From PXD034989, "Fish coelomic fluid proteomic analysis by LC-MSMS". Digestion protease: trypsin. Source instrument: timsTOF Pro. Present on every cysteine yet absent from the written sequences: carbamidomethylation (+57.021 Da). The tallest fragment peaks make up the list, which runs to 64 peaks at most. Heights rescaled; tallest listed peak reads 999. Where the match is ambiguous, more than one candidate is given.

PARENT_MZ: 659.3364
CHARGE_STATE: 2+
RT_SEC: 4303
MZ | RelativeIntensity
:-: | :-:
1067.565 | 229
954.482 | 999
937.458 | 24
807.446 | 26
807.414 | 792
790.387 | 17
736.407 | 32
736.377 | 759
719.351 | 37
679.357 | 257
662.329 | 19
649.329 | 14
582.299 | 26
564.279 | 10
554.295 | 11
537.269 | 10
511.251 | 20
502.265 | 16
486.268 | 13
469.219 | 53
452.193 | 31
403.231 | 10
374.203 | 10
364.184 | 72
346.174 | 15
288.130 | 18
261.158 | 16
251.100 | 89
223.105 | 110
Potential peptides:
* SYIFAGPIYMR 0.99
Mods: none; Molecular formula: C63H92N14O15S; Calculated monoisotopic mass: 1316.6587 Da; Mass error: -0.4 ppm; Share of listed intensity explained: 75%; Bond coverage: 5 of 10; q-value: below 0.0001; From protein: Hemopexin (hpxb, A0A8D0ARE1); Position in protein: 275-285; Measured neutral mass: 1316.658 Da; Residues the ladder does not order: S1-Y2, A5-G6, P7-I8, Y9-R11
Annotated peaks:
469.219  y3
679.357  y5
807.414  y7
954.482  y8
1067.565  y9
251.100  b2
364.184  b3
511.251  b4
452.193  y3-NH3
662.329  y5-NH3
719.351  y6-NH3
790.387  y7-NH3
937.458  y8-NH3
346.174  b3-H2O
564.279  b5-H2O
223.105  a2
261.158  internal-IF
374.203  internal-PIY